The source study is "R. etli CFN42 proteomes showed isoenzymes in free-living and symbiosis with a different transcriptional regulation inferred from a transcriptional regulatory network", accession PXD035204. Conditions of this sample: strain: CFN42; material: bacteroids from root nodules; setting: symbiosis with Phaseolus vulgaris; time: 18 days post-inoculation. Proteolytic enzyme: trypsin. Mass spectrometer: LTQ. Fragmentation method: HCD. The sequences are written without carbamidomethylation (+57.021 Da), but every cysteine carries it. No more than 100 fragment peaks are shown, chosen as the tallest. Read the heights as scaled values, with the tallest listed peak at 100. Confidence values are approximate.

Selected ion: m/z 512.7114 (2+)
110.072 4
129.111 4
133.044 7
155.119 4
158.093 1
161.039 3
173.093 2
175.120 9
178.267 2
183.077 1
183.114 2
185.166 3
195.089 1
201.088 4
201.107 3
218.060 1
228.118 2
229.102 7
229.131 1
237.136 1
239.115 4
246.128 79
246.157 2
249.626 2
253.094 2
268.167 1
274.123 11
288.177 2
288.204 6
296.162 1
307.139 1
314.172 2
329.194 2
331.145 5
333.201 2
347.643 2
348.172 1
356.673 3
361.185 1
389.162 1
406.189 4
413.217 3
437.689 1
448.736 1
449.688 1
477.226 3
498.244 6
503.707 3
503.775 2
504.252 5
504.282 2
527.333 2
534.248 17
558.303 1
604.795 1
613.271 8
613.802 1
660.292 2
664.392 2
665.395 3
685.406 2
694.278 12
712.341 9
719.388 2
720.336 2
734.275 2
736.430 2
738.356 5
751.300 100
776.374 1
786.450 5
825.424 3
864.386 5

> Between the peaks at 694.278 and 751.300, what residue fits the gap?
The difference is 57.022, which corresponds to glycine (G), residue mass 57.021.

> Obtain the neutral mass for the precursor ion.
The m/z less the proton mass (1.00728), all multiplied by 2, is 1023.408 Da.

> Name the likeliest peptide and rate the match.
CIGCGACAR
Confidence: firm

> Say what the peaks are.
a1	133.044
y1-NH3	158.093
y1	175.120
internal GC	218.060
y2-NH3	229.131
y4++	239.115
a2	246.128
y2	246.157
b2	274.123
b3	331.145
y6++	347.643
y3-NH3	389.162
y3	406.189
y4	477.226
prec-H2O++	503.707
y5	534.248
y6	694.278
y7-NH3	734.275
y7	751.300
y8	864.386